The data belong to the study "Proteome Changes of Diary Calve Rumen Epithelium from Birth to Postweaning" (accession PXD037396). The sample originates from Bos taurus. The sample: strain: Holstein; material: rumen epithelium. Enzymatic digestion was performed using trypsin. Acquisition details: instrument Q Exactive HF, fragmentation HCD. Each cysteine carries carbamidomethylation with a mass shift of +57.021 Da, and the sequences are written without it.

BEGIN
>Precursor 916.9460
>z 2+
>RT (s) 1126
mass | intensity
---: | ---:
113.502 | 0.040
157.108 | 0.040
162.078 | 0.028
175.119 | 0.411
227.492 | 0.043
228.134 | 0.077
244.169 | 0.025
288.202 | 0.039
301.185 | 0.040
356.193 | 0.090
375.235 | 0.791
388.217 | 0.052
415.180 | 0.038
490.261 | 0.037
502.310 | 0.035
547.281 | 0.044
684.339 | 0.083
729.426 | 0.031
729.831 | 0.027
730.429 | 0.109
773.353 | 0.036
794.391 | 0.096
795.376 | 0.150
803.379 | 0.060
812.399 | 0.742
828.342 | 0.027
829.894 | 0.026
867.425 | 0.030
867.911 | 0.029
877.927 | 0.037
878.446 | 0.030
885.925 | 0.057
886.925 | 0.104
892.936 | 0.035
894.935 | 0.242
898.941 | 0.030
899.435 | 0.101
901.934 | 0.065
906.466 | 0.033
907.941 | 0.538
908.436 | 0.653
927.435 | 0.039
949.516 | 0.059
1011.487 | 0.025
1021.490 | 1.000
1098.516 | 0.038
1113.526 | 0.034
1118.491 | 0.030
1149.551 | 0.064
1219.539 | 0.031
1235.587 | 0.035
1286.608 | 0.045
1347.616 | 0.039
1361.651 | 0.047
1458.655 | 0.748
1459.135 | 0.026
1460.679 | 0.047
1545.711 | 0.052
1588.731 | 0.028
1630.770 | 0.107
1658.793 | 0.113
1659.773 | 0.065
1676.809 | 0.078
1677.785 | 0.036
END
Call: no peptide assigned